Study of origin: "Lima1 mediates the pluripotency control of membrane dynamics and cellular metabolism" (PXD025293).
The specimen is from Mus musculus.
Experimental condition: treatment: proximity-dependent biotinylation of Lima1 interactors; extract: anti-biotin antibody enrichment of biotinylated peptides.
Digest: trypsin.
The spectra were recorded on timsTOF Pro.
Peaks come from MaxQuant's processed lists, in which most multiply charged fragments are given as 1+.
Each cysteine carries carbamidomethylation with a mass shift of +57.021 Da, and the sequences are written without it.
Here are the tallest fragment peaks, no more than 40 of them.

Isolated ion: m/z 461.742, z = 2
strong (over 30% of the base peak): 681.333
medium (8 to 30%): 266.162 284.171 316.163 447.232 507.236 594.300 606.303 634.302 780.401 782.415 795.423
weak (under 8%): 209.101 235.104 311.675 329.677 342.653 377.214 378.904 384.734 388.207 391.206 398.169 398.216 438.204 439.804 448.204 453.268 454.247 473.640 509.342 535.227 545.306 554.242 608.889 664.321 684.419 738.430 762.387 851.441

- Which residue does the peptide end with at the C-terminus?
  That is lysine (K).

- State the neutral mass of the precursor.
  (m/z − 1.00728) × 2 = 921.469 Da.

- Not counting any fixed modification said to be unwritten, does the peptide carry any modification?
  The answer is no.

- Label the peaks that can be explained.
  266.162 y2-H2O; 284.171 y2; 398.169 internal SFY; 447.232 y3; 535.227 internal SFYH; 594.300 y4; 681.333 y5; 762.387 y6-H2O; 780.401 y6; 851.441 y7

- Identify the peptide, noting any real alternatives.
  AAVSFYHK
Match confidence: confident

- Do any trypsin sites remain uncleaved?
  No, none.

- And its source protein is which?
  Fatty acid synthase (Fasn, P19096), residues 2412 to 2419.

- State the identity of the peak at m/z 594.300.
  m/z 594.300 is identified as y4, representing the last 4 residues (FYHK), charge 1+.

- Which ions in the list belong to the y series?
  y2, y3, y4, y5, y6 and y7.